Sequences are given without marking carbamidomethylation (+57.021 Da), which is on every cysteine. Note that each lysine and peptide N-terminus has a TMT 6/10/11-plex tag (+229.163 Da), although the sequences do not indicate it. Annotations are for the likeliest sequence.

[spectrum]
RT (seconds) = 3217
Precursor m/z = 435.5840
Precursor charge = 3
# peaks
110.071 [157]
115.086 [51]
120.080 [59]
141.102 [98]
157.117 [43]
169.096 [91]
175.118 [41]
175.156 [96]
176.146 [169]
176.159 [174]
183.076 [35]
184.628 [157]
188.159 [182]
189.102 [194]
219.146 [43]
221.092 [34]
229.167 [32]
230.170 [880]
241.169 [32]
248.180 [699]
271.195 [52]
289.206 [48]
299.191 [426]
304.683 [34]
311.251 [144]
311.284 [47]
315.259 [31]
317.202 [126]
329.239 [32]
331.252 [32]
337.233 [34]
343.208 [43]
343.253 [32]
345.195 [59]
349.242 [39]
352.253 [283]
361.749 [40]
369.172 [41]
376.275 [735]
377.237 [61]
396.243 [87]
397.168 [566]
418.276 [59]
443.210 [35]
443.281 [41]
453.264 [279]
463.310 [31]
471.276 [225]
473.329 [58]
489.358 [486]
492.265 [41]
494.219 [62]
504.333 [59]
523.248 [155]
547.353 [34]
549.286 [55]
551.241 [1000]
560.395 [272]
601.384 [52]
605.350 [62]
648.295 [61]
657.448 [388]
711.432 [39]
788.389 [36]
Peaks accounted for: 551.241 = b3, 230.170 = intact tag, 376.275 = y1, 397.168 = b1, 489.358 = y2, 657.448 = y4, 453.264 = b3-98, 560.395 = y3, 523.248 = a3, 141.102 = PA-28 internal, 169.096 = PA internal, 396.243 = b2-98, 494.219 = b2, 648.295 = b4, 369.172 = a1
Hits:
  S[Phospho]PGPPALK | 99%
Molecular formula: C51[13C]8H100N11[15N]2O17P | Bond coverage: 7 of 7 | Protein: Interferon regulatory factor 2-binding protein 1 (IRF2BP1, Q8IU81) | Location: 66-73 | Organism: Homo sapiens | Neutral mass: 1303.730 Da

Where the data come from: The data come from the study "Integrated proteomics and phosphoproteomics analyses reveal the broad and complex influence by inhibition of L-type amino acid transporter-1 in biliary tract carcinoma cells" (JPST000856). The sample was sourced from Homo sapiens. Experimental condition: strain: KKU-100; material: biliary tract cancer cells; extract: IMAC phosphopeptide enrichment. Cleaved with trypsin. The measurements were made on Q Exactive.